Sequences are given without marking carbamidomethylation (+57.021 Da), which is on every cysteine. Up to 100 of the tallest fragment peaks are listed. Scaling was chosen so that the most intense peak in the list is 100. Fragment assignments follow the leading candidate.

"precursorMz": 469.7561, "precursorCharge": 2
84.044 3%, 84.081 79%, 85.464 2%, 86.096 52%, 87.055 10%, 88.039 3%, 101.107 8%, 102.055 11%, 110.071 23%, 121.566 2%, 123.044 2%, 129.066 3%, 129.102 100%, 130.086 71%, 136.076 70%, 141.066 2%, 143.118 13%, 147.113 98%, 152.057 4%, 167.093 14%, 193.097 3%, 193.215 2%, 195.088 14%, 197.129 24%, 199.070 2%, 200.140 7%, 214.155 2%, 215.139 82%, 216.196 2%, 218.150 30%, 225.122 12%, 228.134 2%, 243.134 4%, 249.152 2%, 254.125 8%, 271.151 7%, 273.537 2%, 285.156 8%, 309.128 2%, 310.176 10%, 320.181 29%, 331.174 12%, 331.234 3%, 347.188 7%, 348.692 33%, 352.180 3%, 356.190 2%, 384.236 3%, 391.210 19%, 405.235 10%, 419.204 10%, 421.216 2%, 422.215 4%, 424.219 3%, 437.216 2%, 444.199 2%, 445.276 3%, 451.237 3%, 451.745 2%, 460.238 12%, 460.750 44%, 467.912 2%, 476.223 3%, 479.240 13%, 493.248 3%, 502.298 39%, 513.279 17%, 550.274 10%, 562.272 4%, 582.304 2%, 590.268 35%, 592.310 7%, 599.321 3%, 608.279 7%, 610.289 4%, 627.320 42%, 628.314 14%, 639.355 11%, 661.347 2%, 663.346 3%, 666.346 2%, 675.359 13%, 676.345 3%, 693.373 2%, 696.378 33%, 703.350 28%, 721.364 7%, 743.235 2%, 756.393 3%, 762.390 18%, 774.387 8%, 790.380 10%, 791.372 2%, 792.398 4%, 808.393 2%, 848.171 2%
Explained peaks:
y1 +K 147.113
y2 +A 218.150
y3 +L 331.234
y4 +N 445.276
y5 +G 502.298
y6 +H 639.355
y6(2+) 320.181
y7 +G 696.378
y7(2+) 348.692
y8(2+) +L 405.235
b2 +EL 243.134
b4 +GH 437.216
b6 +GN 608.279
b7 +L 721.364
b8 +A 792.398
y1-H2O 129.102
y1-NH3 130.086
y2-H2O 200.140
b2-H2O 225.122
b4-H2O 419.204
b5-H2O 476.223
b6-H2O 590.268
b7-H2O 703.350
b7-H2O(2+) 352.180
b8-H2O 774.387
a1 102.055
a2 215.139
precursor-H2O(2+) 460.750
internal GH-CO 167.093
internal GH 195.088
internal NL 228.134
internal GNL 285.156
internal GNLA 356.190
internal HGNL 422.215
Imm-E-H2O 84.044
Imm-K-NH3 84.081
Imm-L/I 86.096
Imm-N 87.055
Imm-K 101.107
Imm-H 110.071
Candidate: ELGHGNLAK (prob. 99%)
Mods: none
Molecular formula: C40H67N13O13
Precursor error: -0.5 ppm
Bonds covered: 8 of 8
Protein: Polyribonucleotide nucleotidyltransferase (pnp, O25812)
Position in protein: 401-409
Order taken from the database: none

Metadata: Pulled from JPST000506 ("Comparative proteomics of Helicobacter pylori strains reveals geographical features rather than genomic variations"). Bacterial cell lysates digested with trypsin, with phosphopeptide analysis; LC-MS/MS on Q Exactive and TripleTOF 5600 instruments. Recorded for this sample: organism: Helicobacter pylori. Protein digestion was performed with trypsin.